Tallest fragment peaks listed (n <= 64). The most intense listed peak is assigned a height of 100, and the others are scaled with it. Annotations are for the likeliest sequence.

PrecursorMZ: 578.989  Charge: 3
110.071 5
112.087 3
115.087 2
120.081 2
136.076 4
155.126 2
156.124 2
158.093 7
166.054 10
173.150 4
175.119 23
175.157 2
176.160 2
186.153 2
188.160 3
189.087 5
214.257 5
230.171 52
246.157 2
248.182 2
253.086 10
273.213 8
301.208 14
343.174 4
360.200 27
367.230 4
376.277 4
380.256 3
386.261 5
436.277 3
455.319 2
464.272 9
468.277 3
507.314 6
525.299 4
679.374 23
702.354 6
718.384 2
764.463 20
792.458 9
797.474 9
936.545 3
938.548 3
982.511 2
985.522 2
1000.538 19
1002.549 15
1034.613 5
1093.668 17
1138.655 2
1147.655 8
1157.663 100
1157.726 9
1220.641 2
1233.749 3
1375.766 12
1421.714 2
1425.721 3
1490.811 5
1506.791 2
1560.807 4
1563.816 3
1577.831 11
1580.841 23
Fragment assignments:
ion	m/z
y1 +R	175.119
y2 +A	246.157
y3 +N	360.200
y7	702.354
b1 +[TMT6plex]-A	301.208
b2 +Y	464.272
b7	1147.655
b9 +LD	1375.766
y1-NH3	158.093
y3-NH3	343.174
y9-H2O	1138.655
a1	273.213
a2	436.277
int PK[TMT6plex]GGLD	797.474
immonium R-NH3	112.087
immonium Y	136.076
whole tag	230.171
ID: [TMT6plex]-AYDPK[TMT6plex]GGLDNAR
Confidence: 99%
Modifications: a TMT 6/10/11-plex tag on the N-terminus and a TMT 6/10/11-plex tag on K5 | Elemental formula: C70[13C]8H125N19[15N]2O23 | Monoisotopic mass: 1733.9466 Da | Share of listed intensity explained: 34% | Protein's organism: Homo sapiens | Precursor neutral mass: 1733.945 Da | Residues the ladder does not order: D3-K5, L8-D9

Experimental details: Derived from Homo sapiens. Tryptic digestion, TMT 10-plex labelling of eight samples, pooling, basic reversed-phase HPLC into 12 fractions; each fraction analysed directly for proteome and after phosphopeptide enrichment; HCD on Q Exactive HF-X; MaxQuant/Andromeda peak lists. Sample conditions: strain: iPSC line with NKX2-1 GFP and SFTPC tdTomato reporters; material: iPSC-derived alveolar epithelial type 2 cells; genotype: doxycycline-inducible KRAS G12D in AAVS1; extract: whole proteome; tmt mix: doxycycline vs vehicle. The sample was digested using trypsin. Instrument for these spectra: Q Exactive HF-X. Charge deconvolution was applied to those fragments whose charge was readable.